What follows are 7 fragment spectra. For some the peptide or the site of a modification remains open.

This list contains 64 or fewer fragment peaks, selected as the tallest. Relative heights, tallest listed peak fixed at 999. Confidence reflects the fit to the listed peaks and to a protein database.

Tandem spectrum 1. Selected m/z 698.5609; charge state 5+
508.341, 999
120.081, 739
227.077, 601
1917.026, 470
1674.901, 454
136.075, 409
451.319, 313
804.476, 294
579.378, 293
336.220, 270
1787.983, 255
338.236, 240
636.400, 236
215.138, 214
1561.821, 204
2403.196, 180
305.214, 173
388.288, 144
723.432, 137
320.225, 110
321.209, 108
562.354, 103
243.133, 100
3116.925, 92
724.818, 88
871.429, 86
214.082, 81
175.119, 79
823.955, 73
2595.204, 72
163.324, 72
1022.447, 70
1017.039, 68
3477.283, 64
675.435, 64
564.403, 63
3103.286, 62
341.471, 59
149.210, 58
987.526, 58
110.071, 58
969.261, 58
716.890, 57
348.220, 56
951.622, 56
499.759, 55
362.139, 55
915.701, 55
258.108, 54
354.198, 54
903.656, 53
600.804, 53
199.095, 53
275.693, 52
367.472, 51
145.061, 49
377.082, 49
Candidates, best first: {"LEK[TMTpro]EIETYHNLLEGGQEDFESSGAGK[TMTpro]": "firm, 99%"}
Matched intensity: 64%; Protein match: Keratin, type I cytoskeletal 9 (KRT9, P35527)
Peak labels: Imm-H = 110.071, Imm-F = 120.081, Imm-Y = 136.075, internal-SG = 145.061, a2 = 215.138, b2 = 243.133, internal-QE = 258.108, intact tag = 305.214, y1 = 451.319, y2 = 508.341, y3-17 = 562.354, y3 = 579.378, y4 = 636.400, b3 = 675.435, y5 = 723.432, b4 = 804.476, b14(2+) = 987.526, b10 = 1561.821, b11 = 1674.901, b12 = 1787.983, b13 = 1917.026, b18 = 2403.196

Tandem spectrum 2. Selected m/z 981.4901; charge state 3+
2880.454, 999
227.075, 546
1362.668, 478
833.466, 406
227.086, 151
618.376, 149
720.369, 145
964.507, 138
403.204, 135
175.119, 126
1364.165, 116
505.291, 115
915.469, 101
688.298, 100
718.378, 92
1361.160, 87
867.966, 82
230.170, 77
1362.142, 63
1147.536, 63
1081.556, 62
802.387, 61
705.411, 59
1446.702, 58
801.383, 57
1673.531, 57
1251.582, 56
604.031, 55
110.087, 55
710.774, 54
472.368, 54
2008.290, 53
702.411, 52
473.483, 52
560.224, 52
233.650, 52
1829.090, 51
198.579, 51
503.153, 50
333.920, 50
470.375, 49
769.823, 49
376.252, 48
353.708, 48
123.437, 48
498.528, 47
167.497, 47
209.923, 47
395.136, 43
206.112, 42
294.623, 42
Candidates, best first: {"[TMTpro]-AELSQMQTQISETNVILSM[Oxidation]DNNR": "good, 90%"}
Matched intensity: 24%; Protein match: Keratin, type II cytoskeletal 1 (KRT1, P04264); Peptide ends: one end was not made by the enzyme
Peak labels: y1 = 175.119, b1 = 376.252, y3 = 403.204, b2 = 505.291, b3 = 618.376, y6-64 = 688.298, b4 = 705.411, y7-64 = 801.383, y14-18(2+) = 802.387, b5 = 833.466, b6 = 964.507

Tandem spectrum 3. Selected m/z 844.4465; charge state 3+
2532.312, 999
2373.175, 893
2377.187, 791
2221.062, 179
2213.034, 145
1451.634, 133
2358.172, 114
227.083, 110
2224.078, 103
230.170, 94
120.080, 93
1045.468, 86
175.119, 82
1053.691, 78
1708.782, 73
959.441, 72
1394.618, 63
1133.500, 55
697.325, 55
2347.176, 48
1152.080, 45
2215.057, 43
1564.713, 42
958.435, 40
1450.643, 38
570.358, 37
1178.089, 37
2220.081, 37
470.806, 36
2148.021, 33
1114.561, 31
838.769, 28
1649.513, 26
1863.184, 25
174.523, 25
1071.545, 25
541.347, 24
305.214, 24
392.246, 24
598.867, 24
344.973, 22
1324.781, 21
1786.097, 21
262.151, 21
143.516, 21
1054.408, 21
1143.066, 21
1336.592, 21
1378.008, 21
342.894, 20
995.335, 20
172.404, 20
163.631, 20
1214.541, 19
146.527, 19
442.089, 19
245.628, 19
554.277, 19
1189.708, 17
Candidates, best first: {"[TMTpro]-SK[TMTpro]GSLGGGFSSGGFSGGSFSR": "good, 90%"}
Matched intensity: 10%; Protein match: Keratin, type I cytoskeletal 10 (KRT10, P13645); Peptide ends: one end was not made by the enzyme
Peak labels: Imm-F = 120.080, y1 = 175.119, y2 = 262.151, intact tag = 305.214, b1 = 392.246, b5(2+) = 541.347, y7 = 697.325, prec-17(3+) = 838.769, y10 = 958.435, y11 = 1045.468, y14 = 1336.592, y16 = 1450.643

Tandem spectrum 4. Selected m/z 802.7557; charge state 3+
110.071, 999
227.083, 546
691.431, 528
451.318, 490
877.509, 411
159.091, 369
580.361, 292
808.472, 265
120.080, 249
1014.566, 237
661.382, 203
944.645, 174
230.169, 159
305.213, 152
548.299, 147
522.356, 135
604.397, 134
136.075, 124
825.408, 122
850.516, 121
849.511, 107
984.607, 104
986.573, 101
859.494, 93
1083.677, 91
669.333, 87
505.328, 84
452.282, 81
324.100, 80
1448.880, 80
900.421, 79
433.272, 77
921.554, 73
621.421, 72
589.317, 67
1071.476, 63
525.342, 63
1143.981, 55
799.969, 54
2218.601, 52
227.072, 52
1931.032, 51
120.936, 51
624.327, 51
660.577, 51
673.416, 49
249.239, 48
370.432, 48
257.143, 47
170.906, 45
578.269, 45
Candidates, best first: {"[TMTpro]-SLVSWHYC[Carbamidomethyl]M[Oxidation]IDIEK[TMTpro] with an M+1 precursor": "firm, 99%"}
Matched intensity: 61%; Protein match: Desmoplakin (Dsp, F1LMV6)
Peak labels: Imm-H = 110.071, Imm-Y = 136.075, Imm-W = 159.091, intact tag = 305.213, internal-YC[Carbamidomethyl] = 324.100, y1 = 451.318, b2 = 505.328, y2 = 580.361, b7(2+) = 589.317, b3 = 604.397, b8(2+) = 669.333, b4-18 = 673.416, b4 = 691.431, y4 = 808.472, a5 = 849.511, a5+i = 850.516, b5-18 = 859.494, b5 = 877.509, y5 = 921.554, a6 = 986.573, b6 = 1014.566

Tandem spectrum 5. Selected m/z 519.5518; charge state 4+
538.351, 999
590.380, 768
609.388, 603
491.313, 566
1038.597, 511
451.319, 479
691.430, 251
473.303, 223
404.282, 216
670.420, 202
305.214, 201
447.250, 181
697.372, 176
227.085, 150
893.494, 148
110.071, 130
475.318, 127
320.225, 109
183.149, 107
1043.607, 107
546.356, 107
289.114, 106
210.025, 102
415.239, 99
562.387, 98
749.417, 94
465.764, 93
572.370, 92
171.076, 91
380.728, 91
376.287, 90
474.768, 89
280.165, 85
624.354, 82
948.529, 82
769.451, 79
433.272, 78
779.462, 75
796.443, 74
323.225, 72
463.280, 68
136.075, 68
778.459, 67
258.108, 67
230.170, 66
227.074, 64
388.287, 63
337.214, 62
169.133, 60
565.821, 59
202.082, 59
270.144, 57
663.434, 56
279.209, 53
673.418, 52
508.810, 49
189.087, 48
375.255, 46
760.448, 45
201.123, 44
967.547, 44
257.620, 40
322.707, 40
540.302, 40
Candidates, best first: {"[TMTpro]-VSVTSSTISSNVASK[TMTpro]": "firm, 99%"}
Matched intensity: 56%; Protein match: Keratin, type II cytoskeletal 2 epidermal (KRT2, P35908); Peptide ends: one end was not made by the enzyme
Peak labels: internal-TS-18 = 171.076, internal-TS = 189.087, internal-VT = 201.123, internal-SN = 202.082, internal-SSN = 289.114, intact tag = 305.214, a1 = 376.287, b1 = 404.282, y1 = 451.319, b2-18 = 473.303, b2 = 491.313, y2 = 538.351, a3 = 562.387, b3-18 = 572.370, b3 = 590.380, y3 = 609.388, a4 = 663.434, b4-18 = 673.418, b4 = 691.430, b5-18 = 760.448, b5 = 778.459, b7-18 = 948.529

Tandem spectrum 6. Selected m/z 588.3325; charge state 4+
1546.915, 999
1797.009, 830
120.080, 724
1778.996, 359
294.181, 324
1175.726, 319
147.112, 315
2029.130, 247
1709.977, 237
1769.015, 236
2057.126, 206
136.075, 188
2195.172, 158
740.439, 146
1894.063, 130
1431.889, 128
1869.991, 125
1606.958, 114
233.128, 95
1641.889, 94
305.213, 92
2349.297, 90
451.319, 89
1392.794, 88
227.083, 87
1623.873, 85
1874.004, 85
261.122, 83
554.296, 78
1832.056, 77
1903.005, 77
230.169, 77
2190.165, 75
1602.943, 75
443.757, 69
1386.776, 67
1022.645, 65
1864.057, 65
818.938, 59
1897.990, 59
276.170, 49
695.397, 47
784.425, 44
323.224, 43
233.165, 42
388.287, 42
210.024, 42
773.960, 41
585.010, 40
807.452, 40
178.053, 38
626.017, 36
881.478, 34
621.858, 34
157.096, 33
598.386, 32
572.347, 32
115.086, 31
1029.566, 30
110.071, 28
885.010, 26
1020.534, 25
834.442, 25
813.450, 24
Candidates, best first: {"QRPAEIK[TMTpro]DYSPYFK[TMTpro]": "tentative, 45%", "something else": "tentative, 55%"}
Peak labels: Imm-F = 120.080, Imm-Y = 136.075, intact tag = 305.213, y1 = 451.319, y2 = 598.386, b8(2+) = 621.858, y9(2+) = 885.010, y9 = 1769.015

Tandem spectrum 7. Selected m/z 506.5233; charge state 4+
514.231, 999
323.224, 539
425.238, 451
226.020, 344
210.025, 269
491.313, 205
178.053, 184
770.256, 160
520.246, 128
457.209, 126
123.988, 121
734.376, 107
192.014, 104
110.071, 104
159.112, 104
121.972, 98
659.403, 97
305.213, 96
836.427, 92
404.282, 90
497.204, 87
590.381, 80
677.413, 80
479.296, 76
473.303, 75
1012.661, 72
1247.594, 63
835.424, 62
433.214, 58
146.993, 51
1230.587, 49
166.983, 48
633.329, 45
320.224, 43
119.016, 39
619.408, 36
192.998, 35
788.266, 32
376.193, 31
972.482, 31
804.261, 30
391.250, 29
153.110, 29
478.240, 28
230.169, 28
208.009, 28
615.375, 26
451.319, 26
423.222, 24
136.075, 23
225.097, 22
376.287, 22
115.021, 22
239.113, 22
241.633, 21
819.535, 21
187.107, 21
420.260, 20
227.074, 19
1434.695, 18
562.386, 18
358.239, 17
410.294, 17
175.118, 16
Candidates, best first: {"[TMTpro]-VSVSVSTSHTTISGGGSR": "firm, 99%"}
Matched intensity: 23%; Protein match: Keratin, type II cytoskeletal 1 (KRT1, P04264); Peptide ends: one end was not made by the enzyme
Peak labels: Imm-H = 110.071, y1 = 175.118, intact tag = 305.213, y4 = 376.193, a1 = 376.287, b1 = 404.282, y5 = 433.214, b2-18 = 473.303, b2 = 491.313, y6 = 520.246, a3 = 562.386, b3 = 590.381, y7 = 633.329, b4-18 = 659.403, b4 = 677.413, y8 = 734.376, y9 = 835.424, y10 = 972.482, y13 = 1247.594

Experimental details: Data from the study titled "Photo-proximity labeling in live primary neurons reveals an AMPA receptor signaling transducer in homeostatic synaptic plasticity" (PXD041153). The sample was prepared from Rattus norvegicus. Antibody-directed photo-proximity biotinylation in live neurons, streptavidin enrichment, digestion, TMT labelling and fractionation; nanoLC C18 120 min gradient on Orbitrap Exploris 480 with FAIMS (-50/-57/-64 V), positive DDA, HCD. Proteins were digested with trypsin. MS used: Orbitrap Exploris 480. Multiply charged fragments may be listed at their singly charged m/z, since the data were charge-deconvoluted.